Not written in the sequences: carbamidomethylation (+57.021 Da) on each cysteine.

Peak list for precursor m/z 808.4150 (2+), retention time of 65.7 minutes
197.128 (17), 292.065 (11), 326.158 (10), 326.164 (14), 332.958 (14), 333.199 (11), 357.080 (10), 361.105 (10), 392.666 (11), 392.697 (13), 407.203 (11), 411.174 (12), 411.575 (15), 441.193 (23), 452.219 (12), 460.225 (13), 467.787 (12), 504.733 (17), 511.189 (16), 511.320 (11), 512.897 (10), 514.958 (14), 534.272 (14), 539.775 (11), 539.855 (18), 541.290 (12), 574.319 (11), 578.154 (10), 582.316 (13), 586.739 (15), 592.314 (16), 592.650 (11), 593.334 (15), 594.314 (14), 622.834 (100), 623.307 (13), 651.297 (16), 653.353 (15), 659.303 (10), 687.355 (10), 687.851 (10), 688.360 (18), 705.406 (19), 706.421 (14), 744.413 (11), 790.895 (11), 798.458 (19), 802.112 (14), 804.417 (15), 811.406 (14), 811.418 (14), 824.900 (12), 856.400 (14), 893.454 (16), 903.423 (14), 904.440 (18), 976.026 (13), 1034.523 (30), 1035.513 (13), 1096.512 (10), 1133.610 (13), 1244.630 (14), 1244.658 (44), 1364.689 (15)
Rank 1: ELEPLDDVICTAIK
Estimated confidence: fairly high
Precursor error: -1.3 ppm; Explained intensity: 26%; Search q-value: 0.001
Interpreted peaks: y5 = 592.314, y6 = 705.406, y9 = 1034.523, y11 = 1244.658, y11(2+) = 622.834, y12(2+) = 687.355, b5 = 582.316, int(PLDDVI) = 653.353, y12(2+) M+1 = 687.851

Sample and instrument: Source species: Candidatus Lokiarchaeum ossiferum. Experimental condition: material: formaldehyde-crosslinked cell lysate; treatment: anti-Lokiactin antibody pull-down; extract: immunoprecipitation, on-bead digest. Digestion enzyme: trypsin. Note that the instrument was timsTOF HT.